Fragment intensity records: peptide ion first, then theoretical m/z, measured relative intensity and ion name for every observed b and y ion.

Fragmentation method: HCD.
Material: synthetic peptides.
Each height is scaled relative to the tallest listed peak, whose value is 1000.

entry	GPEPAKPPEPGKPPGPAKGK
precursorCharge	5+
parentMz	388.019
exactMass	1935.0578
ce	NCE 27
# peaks
(147.113 25) (y1);(155.081 484) (b2);(204.134 101) (y2);(250.663 82) (y5++);(251.154 180) (y8+++);(279.174 8) (y6++)
(284.124 298) (b3);(290.658 21) (b6++);(327.700 187) (y7++);(332.229 73) (y3);(339.184 129) (b7++);(345.210 588) (y11+++)
(376.227 695) (y8++);(381.177 36) (b4);(387.711 200) (b8++);(388.224 158) (y12+++);(403.266 68) (y4);(420.575 95) (y13+++)
(440.274 42) (y9++);(452.214 63) (b5);(452.926 480) (y14+++);(460.582 25) (b14+++);(468.785 101) (y10++);(479.589 10) (b15+++)
(495.624 35) (y15+++);(500.319 98) (y5);(500.759 20) (b10++);(517.311 1000) (y11++);(519.303 30) (y16+++);(551.654 62) (y17+++)
(557.341 105) (y6);(578.318 9) (b18+++);(580.309 32) (b6);(581.833 15) (y12++);(630.359 46) (y13++);(654.393 188) (y7)
(677.362 42) (b7);(678.885 95) (y14++);(751.446 389) (y8);(774.414 35) (b8);(936.562 12) (y10);(1033.615 10) (y11)
$$$$

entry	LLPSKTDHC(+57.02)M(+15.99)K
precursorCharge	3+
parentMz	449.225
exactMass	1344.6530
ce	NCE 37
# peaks
(147.113 396) (y1);(227.175 834) (b2);(294.148 431) (y2);(296.123 121) (y4++);(353.636 25) (y5++);(378.219 70) (b7++)
(404.160 144) (y6++);(454.179 717) (y3);(468.207 380) (y7++);(511.723 880) (y8++);(560.250 889) (y9++);(591.238 979) (y4)
(616.792 16) (y10++);(706.265 375) (y5);(807.312 1000) (y6);(935.407 262) (y7);(1022.439 487) (y8)
$$$$

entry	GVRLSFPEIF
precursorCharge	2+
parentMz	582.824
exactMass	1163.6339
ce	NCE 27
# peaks
(166.086 164) (y1);(279.170 141) (y2);(313.198 9) (b3);(330.695 6) (b6++);(379.221 104) (b7++);(408.213 2) (y3)
(426.282 7) (b4);(443.743 153) (b8++);(500.285 74) (b9++);(505.266 77) (y4);(513.314 27) (b5);(652.334 9) (y5)
(660.383 262) (b6);(757.436 8) (b7);(886.478 1000) (b8);(999.562 215) (b9);(1008.551 6) (y8)
$$$$

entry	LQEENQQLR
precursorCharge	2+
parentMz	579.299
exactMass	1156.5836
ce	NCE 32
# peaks
(175.119 123) (y1);(242.150 326) (b2);(288.203 81) (y2);(329.685 7) (y5++);(371.193 48) (b3);(394.206 4) (y6++)
(416.262 85) (y3);(500.235 12) (b4);(522.757 29) (y8++);(544.320 74) (y4);(614.278 5) (b5);(658.363 180) (y5)
(742.337 7) (b6);(787.406 256) (y6);(870.395 4) (b7);(916.448 1000) (y7);(1044.507 51) (y8)
$$$$

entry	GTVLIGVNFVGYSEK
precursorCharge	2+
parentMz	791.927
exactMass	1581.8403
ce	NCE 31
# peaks
(147.113 73) (y1);(159.076 43) (b2);(258.145 448) (b3);(276.155 36) (y2);(363.187 183) (y3);(371.229 432) (b4)
(484.313 39) (b5);(526.251 124) (y4);(541.334 17) (b6);(583.272 503) (y5);(606.817 13) (y11++);(640.403 9) (b7)
(682.341 207) (y6);(829.409 139) (y7);(901.514 7) (b9);(943.452 302) (y8);(1042.520 143) (y9);(1099.542 1000) (y10)
(1212.626 408) (y11);(1307.699 7) (b13);(1325.710 108) (y12)
$$$$

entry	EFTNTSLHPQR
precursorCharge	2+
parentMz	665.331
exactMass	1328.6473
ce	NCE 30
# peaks
(175.119 251) (y1);(277.118 65) (b2);(303.178 74) (y2);(400.230 1000) (y3);(527.275 245) (y9++);(537.289 319) (y4)
(600.810 93) (y10++);(650.373 92) (y5);(737.405 312) (y6);(838.453 238) (y7);(952.496 93) (y8);(1053.544 206) (y9)
$$$$

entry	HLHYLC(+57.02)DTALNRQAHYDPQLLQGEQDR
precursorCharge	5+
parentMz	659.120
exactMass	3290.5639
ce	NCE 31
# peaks
(175.119 286) (y1);(194.608 11) (b3++);(251.150 544) (b2);(274.127 29) (y4++);(276.140 42) (b4++);(290.146 78) (y2)
(332.682 39) (b5++);(366.667 45) (y6++);(388.209 93) (b3);(412.697 27) (b6++);(418.204 192) (y3);(423.209 14) (y7++)
(470.211 45) (b7++);(520.735 21) (b8++);(547.247 118) (y4);(551.273 81) (b4);(556.253 38) (b9++);(557.269 52) (y14+++)
(565.279 24) (b14+++);(592.307 56) (y10++);(604.269 1000) (y5);(610.965 77) (b15+++);(612.795 24) (b10++);(664.357 47) (b5)
(703.662 645) (b17+++);(731.352 22) (y12++);(732.327 806) (y6);(736.013 124) (b18+++);(747.867 26) (b12++);(778.699 521) (b19+++)
(816.394 120) (b20+++);(824.387 28) (b6);(845.411 244) (y7);(847.415 129) (b14++);(915.944 90) (b15++);(939.414 41) (b7)
(958.495 80) (y8);(997.476 55) (b16++);(1054.990 143) (b17++);(1183.607 23) (y10)
$$$$